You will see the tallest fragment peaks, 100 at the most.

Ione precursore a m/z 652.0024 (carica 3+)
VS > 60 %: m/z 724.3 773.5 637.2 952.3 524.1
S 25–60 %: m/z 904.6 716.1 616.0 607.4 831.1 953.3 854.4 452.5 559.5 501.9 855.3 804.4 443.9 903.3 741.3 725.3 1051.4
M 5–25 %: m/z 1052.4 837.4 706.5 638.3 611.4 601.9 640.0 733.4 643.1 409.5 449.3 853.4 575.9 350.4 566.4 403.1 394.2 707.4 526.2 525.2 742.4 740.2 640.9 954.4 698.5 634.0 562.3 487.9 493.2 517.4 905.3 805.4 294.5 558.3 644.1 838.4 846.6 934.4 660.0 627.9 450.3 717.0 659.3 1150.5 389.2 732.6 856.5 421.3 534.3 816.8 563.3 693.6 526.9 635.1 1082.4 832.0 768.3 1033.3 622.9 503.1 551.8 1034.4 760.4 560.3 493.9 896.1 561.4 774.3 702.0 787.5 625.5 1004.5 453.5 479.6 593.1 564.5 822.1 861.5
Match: NKNYGGVAVVDLSLDDFK (near certain, 99%)
Modifications: none
Chemical formula: C87H136N22O29
Calculated monoisotopic mass: 1952.9844 Da
Precursor error: +0.5 ppm
Intensity explained: 53%
Stretches of unproven order: N1-V7
Peak identities: 524.1 (y4), 637.2 (y5), 724.3 (y6), 837.4 (y7), 952.3 (y8), 1051.4 (y9), 526.2 (y9^2+), 1150.5 (y10), 575.9 (y10^2+), 611.4 (y11^2+), 804.4 (b8), 903.3 (b9), 452.5 (b9^2+), 501.9 (b10^2+), 559.5 (b11^2+), 616.0 (b12^2+), 659.3 (b13^2+), 716.1 (b14^2+), 773.5 (b15^2+), 831.1 (b16^2+), 904.6 (b17^2+), 934.4 (y8-18), 525.2 (y4 isotope), 638.3 (y5 isotope), 725.3 (y6 isotope), 805.4 (b8 isotope), 838.4 (y7 isotope), 1052.4 (y9 isotope)

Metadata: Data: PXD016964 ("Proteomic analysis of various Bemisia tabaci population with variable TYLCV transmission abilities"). The sample derives from Bemisia tabaci. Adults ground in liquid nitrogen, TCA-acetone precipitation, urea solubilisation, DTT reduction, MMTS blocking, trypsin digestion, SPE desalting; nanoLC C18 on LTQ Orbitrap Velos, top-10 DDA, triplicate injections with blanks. Sample details: material: whole adult insects; medium: cotton seedlings. The protease used was trypsin. Spectra from LTQ Orbitrap Velos. Fragment tolerance: 0.5 m/z.